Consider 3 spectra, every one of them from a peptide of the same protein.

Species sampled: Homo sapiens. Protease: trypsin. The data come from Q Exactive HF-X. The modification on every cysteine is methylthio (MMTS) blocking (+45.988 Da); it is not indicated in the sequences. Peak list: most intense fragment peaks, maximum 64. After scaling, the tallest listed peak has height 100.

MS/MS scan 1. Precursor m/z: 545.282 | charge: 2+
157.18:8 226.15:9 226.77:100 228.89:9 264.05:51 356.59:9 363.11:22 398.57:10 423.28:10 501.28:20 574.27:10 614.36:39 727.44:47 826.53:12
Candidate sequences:
#1 CNVIITQPR 99%
Marked peaks:
y4: 501.28
y5: 614.36
y6: 727.44
b2: 264.05
b3: 363.11

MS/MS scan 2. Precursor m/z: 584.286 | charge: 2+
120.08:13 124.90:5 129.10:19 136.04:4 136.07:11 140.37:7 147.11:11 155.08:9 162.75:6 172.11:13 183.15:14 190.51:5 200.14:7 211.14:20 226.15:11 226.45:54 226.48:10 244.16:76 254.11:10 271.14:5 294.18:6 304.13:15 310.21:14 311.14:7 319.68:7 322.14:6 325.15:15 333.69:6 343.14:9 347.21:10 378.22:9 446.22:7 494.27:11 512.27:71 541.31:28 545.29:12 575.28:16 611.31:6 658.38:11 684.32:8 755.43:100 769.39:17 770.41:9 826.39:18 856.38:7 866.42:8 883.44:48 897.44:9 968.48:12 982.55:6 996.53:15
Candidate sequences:
#1 QAAAAACQLFK 99%
Marked peaks:
y1: 147.11
y2: 294.18
y5: 684.32
y7: 826.39
y8: 897.44
y9: 968.48
b3: 271.14
y1-H2O: 129.10
b3-NH3: 254.11
b4-NH3: 325.15
b9-H2O: 856.38
a2: 172.11
precursor-H2O^2: 575.28
imm. F: 120.08

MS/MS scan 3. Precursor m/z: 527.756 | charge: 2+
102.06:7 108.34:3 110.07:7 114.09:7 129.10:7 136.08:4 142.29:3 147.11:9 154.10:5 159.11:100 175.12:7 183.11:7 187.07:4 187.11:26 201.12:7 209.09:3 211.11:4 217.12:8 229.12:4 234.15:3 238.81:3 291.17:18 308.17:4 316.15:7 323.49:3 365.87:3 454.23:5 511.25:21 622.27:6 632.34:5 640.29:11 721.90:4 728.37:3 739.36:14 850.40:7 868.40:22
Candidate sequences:
#1 SVEVEGYGSK 99%
Marked peaks:
y1: 147.11
y2: 234.15
y3: 291.17
y4: 454.23
y5: 511.25
y6: 640.29
y7: 739.36
y8: 868.40
b2: 187.11
b3: 316.15
y1-H2O: 129.10
y2-NH3: 217.12
y6-H2O: 622.27
y8-H2O: 850.40
a2: 159.11
internal-EG: 187.07
internal-VE-CO: 201.12
internal-VE-H2O: 211.11
internal-VE: 229.12
imm. E: 102.06
imm. Y: 136.08

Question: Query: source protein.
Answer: ATP-dependent RNA helicase DHX30 (DHX30, Q7L2E3).

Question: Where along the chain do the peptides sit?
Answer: SVEVEGYGSK (96-105), QAAAAACQLFK (112-122), CNVIITQPR (484-492).

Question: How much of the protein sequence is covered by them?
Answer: Sequence coverage is 3% (30 of 1194 residues).